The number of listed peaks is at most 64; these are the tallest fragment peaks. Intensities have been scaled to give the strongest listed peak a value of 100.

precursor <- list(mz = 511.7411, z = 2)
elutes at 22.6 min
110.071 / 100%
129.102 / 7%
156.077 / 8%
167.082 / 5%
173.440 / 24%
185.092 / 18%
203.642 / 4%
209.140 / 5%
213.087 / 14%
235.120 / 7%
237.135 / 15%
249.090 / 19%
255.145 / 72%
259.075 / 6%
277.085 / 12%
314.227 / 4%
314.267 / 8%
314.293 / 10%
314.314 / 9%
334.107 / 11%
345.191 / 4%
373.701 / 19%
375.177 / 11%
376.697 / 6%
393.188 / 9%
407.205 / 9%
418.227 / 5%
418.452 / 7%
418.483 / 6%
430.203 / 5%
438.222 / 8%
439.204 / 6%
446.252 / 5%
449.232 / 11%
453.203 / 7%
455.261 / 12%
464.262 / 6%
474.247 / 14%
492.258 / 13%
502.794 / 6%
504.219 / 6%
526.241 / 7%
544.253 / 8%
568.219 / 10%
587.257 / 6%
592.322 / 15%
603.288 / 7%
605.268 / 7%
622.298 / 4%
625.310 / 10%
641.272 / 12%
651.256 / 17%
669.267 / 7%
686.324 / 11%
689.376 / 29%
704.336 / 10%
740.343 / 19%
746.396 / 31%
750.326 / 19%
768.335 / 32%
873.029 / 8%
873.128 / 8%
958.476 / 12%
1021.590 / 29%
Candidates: {"M[Oxidation]EGPHTVHV": "secure"}
Modifications: oxidation on M1; Formula: C43H67N13O14S; Explained intensity: 62%; Bond coverage: 8 of 8; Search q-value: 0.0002; Source protein: Filamin-C (FLNC, Q14315); Location: 444-452; Protein's organism: Homo sapiens; Observed mass: 1021.468 Da
Annotation: 110.071: Imm-H, 213.087: b2-CH4SO, 235.120: internal PH, 237.135: y2-H2O, 249.090: a2, 255.145: y2, 259.075: b2-H2O, 277.085: b2, 334.107: b3, 345.191: y6++, 373.701: y7++, 393.188: internal GPHT, 438.222: y8++, 453.203: b8++, 455.261: y4, 504.219: b5-CH4SO, 568.219: b5, 592.322: y5, 605.268: b6-CH4SO, 641.272: a6, 651.256: b6-H2O, 669.267: b6, 689.376: y6, 704.336: b7-CH4SO, 740.343: a7, 746.396: y7, 750.326: b7-H2O, 768.335: b7

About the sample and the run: Taxonomy: Homo sapiens. HLA class I immunopeptidome of a patient-derived epithelioid mesothelioma cell line, explored to find candidate tumor antigens (cancer testis antigens, endogenous retrovirus-derived and modified peptides) for vaccines. HLA-I peptides were immunoprecipitated from one cell line and fractionated into 10 pooled RP-HPLC fractions, each analysed by LC-MS/MS. Peptides analyzed as is, no protease digest. Measurements were performed with Orbitrap Fusion as the instrument.